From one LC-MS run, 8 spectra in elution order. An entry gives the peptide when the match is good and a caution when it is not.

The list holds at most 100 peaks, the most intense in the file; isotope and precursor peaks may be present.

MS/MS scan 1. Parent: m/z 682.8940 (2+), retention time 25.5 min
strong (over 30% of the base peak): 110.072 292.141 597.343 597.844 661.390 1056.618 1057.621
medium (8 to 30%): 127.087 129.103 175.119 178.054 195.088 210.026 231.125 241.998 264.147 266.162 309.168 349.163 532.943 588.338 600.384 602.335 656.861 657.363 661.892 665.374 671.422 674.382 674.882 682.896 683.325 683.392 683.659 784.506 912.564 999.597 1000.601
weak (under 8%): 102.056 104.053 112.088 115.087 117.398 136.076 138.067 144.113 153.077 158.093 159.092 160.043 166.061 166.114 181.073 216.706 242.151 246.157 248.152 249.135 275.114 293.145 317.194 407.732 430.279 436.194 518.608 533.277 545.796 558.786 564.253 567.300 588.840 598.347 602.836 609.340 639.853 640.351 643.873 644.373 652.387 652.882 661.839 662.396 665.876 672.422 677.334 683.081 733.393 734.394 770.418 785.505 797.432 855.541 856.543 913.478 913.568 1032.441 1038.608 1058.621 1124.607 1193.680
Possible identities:
1. K[Carbamyl]HGSGAIAGLIAAR | 75%
2. [Carbamyl]-KHGSGAIAGLIAAR | 10%
Protein match: Putative NADH-quinone oxidoreductase, subunit G (NITINOP_1111, A0A0S4KUI4) | Neutral mass: 1363.773 Da
What each peak is (best match): imm. H 110.07, imm. R-NH3 112.09, a1 144.11, y1-NH3 158.09, y1 175.12, internal HG 195.09, internal GAI 242.15, y2 246.16, b2-NH3 292.14, b2-NH3+i 293.15, b2 309.17, y3 317.19, b3-NH3 349.16, y4 430.28, b4-NH3 436.19, b6-NH3 564.25, y13-H2O(2+) 588.34, y13-H2O(2+)+i 588.84, y13(2+) 597.34, y13(2+)+i 597.84, y13(2+)+2i 598.35, y6 600.38, y7 671.42, y7+i 672.42, p-NH3(2+) 674.38, p-NH3(2+)+i 674.88, b7-NH3 677.33, p(2+) 682.90, p(2+)+i 683.39, y8 784.51, y8+i 785.51, y9 855.54, y9+i 856.54, y10 912.56, y10+i 913.57, y11 999.60, y11+i 1000.60, y12-H2O 1038.61, y12 1056.62, y12+i 1057.62, y12+2i 1058.62, y13 1193.68

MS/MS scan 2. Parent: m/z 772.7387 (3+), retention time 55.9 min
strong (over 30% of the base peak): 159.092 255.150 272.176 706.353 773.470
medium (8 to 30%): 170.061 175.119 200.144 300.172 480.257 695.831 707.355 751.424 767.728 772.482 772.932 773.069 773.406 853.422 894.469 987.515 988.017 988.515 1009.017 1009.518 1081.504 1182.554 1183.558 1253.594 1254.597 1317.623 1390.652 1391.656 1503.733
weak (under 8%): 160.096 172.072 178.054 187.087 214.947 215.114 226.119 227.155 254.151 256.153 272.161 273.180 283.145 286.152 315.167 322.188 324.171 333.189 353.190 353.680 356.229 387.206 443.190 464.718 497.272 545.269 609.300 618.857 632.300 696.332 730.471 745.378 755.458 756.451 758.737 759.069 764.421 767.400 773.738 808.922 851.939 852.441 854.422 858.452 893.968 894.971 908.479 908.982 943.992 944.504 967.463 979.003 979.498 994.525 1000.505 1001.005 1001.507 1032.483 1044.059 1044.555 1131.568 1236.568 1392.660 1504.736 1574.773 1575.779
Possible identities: none found
Neutral mass: 2315.194 Da

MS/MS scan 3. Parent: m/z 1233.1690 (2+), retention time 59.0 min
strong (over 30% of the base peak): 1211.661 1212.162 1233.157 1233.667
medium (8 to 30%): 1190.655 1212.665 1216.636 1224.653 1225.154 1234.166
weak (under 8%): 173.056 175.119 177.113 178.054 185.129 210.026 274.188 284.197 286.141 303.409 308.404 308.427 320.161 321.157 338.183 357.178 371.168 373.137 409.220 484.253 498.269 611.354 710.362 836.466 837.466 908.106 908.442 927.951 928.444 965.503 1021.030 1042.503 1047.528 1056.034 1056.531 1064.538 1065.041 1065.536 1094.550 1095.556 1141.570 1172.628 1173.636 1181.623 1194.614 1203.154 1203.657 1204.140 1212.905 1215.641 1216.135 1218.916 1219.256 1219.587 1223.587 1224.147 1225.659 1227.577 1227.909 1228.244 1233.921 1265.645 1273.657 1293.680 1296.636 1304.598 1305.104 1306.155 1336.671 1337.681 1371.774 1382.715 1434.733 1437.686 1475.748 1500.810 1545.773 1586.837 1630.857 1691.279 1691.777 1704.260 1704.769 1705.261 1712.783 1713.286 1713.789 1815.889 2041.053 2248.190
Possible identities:
1. [Carbamyl]-VAKYNQLLRIEEELGSAAVYR | 35%
Neutral mass: 2464.323 Da
What each peak is: y1 175.12, y2-NH3 321.16, y2 338.18, y8 836.47, y8+i 837.47, y9 965.50, y10 1094.55, y10+i 1095.56, y11 1223.59, p-H2O(2+) 1224.15, p-NH3(2+) 1224.65, p-NH3(2+)+i 1225.15, p-NH3(2+)+2i 1225.66, p(2+) 1233.16, p(2+)+i 1233.67, p(2+)+2i 1234.17, y12 1336.67, y12+i 1337.68, b11 1371.77, y13-NH3 1475.75, b12 1500.81

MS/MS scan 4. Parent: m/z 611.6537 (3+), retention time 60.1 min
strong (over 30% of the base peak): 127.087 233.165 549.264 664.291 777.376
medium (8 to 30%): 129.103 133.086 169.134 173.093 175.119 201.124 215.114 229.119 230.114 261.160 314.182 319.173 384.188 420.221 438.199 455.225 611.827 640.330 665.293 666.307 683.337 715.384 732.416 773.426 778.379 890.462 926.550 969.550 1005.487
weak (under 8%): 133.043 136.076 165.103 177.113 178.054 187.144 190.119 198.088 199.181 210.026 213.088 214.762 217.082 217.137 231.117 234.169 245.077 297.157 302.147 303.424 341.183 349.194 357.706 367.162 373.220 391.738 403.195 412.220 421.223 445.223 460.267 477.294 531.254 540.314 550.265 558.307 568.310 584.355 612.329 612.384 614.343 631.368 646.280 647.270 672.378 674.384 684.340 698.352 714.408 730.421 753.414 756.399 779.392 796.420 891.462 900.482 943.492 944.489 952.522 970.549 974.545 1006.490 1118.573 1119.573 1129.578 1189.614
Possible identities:
1. FLPDK[Carbamyl]AIDLIDETGSR | 85%
Formula: C80H129N21O28 | Theoretical neutral mass: 1831.9316 Da | Protein match: Negative regulator of genetic competence ClpC/MecB (clpC, A0A0S4KTH2) | Neutral mass: 1831.939 Da
What each peak is: y1 175.12, internal ID-CO 201.12, internal PD 213.09, internal DE-CO 217.08, internal ID 229.12, a2 233.17, a2+i 234.17, internal DE 245.08, b2 261.16, y3-NH3 302.15, y3 319.17, internal PDK[Carbamyl] 384.19, y4-NH3 403.20, y4 420.22, y4+i 421.22, b4-H2O 455.23, y5-H2O 531.25, y5 549.26, y5+i 550.27, internal PDK[Carbamyl]AI 568.31, y6-H2O 646.28, y6-NH3 647.27, y6 664.29, y6+i 665.29, internal PDK[Carbamyl]AID 683.34, internal PDK[Carbamyl]AID+i 684.34, b6-NH3 698.35, b6 715.38, y7 777.38, y7+i 778.38, y8 890.46, y8+i 891.46, b8 943.49, b8+i 944.49, y9 1005.49, y9+i 1006.49, y10 1118.57, y10+i 1119.57, y11 1189.61

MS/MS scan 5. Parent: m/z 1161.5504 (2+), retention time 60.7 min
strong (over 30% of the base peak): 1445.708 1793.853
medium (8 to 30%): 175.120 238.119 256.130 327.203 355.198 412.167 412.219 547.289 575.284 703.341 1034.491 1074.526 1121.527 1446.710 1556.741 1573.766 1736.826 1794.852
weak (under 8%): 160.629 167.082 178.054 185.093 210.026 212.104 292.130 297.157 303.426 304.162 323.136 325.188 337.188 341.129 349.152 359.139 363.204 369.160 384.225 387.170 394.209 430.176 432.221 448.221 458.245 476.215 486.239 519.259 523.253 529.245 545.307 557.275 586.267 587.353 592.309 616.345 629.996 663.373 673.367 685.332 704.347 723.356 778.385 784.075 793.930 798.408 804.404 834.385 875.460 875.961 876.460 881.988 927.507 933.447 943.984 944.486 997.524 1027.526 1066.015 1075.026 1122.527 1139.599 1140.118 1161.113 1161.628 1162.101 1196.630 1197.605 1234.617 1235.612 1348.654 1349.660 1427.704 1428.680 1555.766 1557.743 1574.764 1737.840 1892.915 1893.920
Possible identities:
1. [Carbamyl]-MPSAVGYQPNLSTEMGALQER | 90%
Formula: C97H156N28O34S2 | Theoretical neutral mass: 2321.0780 Da | Protein match: ATP synthase subunit beta (atpD, A0A0S4KNY5) | Neutral mass: 2321.086 Da
What each peak is: internal PS-H2O 167.08, y1 175.12, internal PS 185.09, internal PN 212.10, internal PSA-H2O 238.12, internal PSA 256.13, internal YQ 292.13, y2 304.16, internal PNL 325.19, b3-H2O 341.13, internal GYQ 349.15, internal PSAV 355.20, b3 359.14, b4-H2O 412.17, internal PNLS 412.22, b4 430.18, y3 432.22, internal VGYQ 448.22, b5 529.25, y4 545.31, internal PSAVGY 575.28, b6 586.27, y5 616.35, y6 673.37, y13(2+) 723.36, y14-H2O(2+) 778.39, y7 804.40, y8 933.45, y9 1034.49, y20-NH3(2+) 1066.02, y20(2+) 1074.53, y20(2+)+i 1075.03, y10 1121.53, y10+i 1122.53, y11 1234.62, y11+i 1235.61, y12 1348.65, y12+i 1349.66, y13-H2O 1427.70, y13-NH3 1428.68, y13 1445.71, y13+i 1446.71, y14-H2O 1555.77, y14-NH3 1556.74, y14-NH3+i 1557.74, y14 1573.77, y14+i 1574.76, y15 1736.83, y15+i 1737.84, y16 1793.85, y16+i 1794.85, y17 1892.92, y17+i 1893.92

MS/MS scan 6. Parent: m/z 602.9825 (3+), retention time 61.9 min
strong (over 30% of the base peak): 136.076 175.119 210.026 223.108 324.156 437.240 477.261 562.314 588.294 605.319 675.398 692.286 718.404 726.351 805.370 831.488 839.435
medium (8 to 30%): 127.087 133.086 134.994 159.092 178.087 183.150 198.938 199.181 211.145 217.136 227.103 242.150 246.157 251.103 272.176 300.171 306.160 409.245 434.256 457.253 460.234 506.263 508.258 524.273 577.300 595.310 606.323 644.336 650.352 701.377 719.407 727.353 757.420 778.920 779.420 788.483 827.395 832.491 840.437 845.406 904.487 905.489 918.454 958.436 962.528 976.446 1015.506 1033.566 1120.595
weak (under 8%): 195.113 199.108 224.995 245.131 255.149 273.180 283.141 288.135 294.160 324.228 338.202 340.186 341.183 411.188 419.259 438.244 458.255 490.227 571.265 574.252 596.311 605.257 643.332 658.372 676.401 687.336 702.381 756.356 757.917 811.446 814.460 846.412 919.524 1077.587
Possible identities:
1. YSPPEISAMILQK[Carbamyl]MR | 90%
Formula: C79H131N21O23S2 | Theoretical neutral mass: 1805.9168 Da | Protein match: Chaperone protein DnaK (dnaK, A0A0S4KWA8) | Neutral mass: 1805.926 Da
What each peak is: imm. Y 136.08, y1 175.12, a2 223.11, b2 251.10, y2 306.16, internal PPE 324.16, internal PEI 340.19, internal SPPE 411.19, internal PPEI 437.24, internal PPEI+i 438.24, y3-NH3 460.23, y3 477.26, internal PPEIS 524.27, b5 574.25, y4-NH3 588.29, internal PPEISA 595.31, internal PPEISA+i 596.31, y4 605.32, y4+i 606.32, b6 687.34, y5-NH3 701.38, y5-NH3+i 702.38, y5 718.40, y5+i 719.41, b7-H2O 756.36, y13(2+) 778.92, y13(2+)+i 779.42, y6-NH3 814.46, b8-H2O 827.40, y6 831.49, y6+i 832.49, b8 845.41, b8+i 846.41, b9-H2O 958.44, y7 962.53, b9 976.45, y8 1033.57, y9 1120.60

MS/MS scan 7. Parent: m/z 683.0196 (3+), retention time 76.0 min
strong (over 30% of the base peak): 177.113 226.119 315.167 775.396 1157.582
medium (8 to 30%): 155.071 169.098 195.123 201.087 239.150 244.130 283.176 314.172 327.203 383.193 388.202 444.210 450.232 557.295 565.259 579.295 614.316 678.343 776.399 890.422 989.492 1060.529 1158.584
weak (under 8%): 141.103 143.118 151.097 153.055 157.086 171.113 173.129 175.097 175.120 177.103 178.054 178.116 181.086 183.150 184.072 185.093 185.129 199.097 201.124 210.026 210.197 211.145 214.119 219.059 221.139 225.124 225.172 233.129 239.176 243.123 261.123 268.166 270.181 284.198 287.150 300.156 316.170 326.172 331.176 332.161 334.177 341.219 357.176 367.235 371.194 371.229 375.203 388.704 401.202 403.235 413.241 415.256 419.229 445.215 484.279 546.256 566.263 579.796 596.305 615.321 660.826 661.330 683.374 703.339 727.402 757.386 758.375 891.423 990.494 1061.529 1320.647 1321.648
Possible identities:
1. [Carbamyl]-SLAELGIYPAVDPLDSTSR | 90%
Formula: C89H143N23O32 | Theoretical neutral mass: 2046.0269 Da | Protein match: ATP synthase subunit beta (atpD, A0A0S4KNY5) | Neutral mass: 2046.037 Da
What each peak is: internal PA-CO 141.10, internal LG-CO 143.12, internal PA 169.10, internal LG 171.11, y1 175.12, internal PL-CO 183.15, internal LA 185.13, internal AE 201.09, internal PL 211.15, b2-H2O 226.12, internal YP-CO 233.13, b2 244.13, internal YP 261.12, internal PAV 268.17, internal LGI 284.20, internal ELG 300.16, internal LAE 314.17, b3 315.17, b3+i 316.17, internal DPL 326.17, internal YPA 332.16, internal GIY 334.18, internal AELG 371.19, internal PAVD 383.19, y7(2+) 388.20, y7(2+)+i 388.70, internal ELGI 413.24, b4 444.21, b4+i 445.22, y4 450.23, b5 557.30, y5 565.26, y5+i 566.26, y11(2+) 579.30, y11(2+)+i 579.80, b6-H2O 596.31, b6 614.32, b6+i 615.32, y12(2+) 660.83, y12(2+)+i 661.33, y6 678.34, b7 727.40, y7-H2O 757.39, y7-NH3 758.38, y7 775.40, y7+i 776.40, y8 890.42, y8+i 891.42, y9 989.49, y9+i 990.49, y10 1060.53, y10+i 1061.53, y11 1157.58, y11+i 1158.58, y12 1320.65, y12+i 1321.65

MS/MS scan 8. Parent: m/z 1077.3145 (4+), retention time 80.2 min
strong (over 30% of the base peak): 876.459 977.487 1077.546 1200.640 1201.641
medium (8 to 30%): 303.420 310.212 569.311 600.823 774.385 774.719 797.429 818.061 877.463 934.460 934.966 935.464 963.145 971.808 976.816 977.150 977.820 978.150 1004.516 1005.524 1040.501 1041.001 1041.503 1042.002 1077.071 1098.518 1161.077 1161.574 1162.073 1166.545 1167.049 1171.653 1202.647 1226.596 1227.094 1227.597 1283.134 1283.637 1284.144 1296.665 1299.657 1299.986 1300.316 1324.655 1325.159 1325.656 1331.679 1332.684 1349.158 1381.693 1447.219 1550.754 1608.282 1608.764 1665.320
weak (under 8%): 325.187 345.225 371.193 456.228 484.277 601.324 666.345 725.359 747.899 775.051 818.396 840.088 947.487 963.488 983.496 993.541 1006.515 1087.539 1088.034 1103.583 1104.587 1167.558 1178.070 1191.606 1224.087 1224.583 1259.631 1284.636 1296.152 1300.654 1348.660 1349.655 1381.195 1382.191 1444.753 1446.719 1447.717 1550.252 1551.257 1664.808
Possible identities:
1. VLPVPLMNIIN[Deamidated]GGAHADNRLDLQEFMIMPVGAPTFGEGLR via the M+2 peak | 65%
2. VLPVPLMNIINGGAHADN[Deamidated]RLDLQEFMIMPVGAPTFGEGLR via the M+2 peak | 10%
3. VLPVPLMN[Deamidated]IINGGAHADNRLDLQEFMIMPVGAPTFGEGLR via the M+2 peak | 5%
4. VLPVPLMNIINGGAHADNRLDLQEFMIMPVGAPTFGEGLR via the M+3 peak | 5%
Protein match: Enolase (eno, A0A0S4L042) | Neutral mass: 4305.229 Da (M+2 peak)
What each peak is (best match): b3 310.21, internal PVGA 325.19, y3 345.23, internal LQE 371.19, internal PLMN 456.23, internal PLMNI 569.31, y12(2+) 600.82, y12(2+)+i 601.32, y13(2+) 666.35, y8 876.46, y8+i 877.46, y9 947.49, y10 1004.52, y10+i 1005.52, y11 1103.58, y11+i 1104.59, y21(2+) 1161.08, y21(2+)+i 1161.57, y21(2+)+2i 1162.07, y12 1200.64, y12+i 1201.64, y12+2i 1202.65, y23(2+) 1296.15, y23(2+)+i 1296.67, y13 1331.68, y13+i 1332.68, y14 1444.75, y29(2+) 1550.25, y29(2+)+i 1550.75, y29(2+)+2i 1551.26

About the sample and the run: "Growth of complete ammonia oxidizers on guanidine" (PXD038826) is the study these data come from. Biological source: Candidatus Nitrospira inopinata. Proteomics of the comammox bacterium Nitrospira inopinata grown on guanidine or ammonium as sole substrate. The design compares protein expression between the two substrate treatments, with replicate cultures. The enzyme used for digestion was trypsin. Fragmentation by HCD; spectra measured on Q Exactive HF.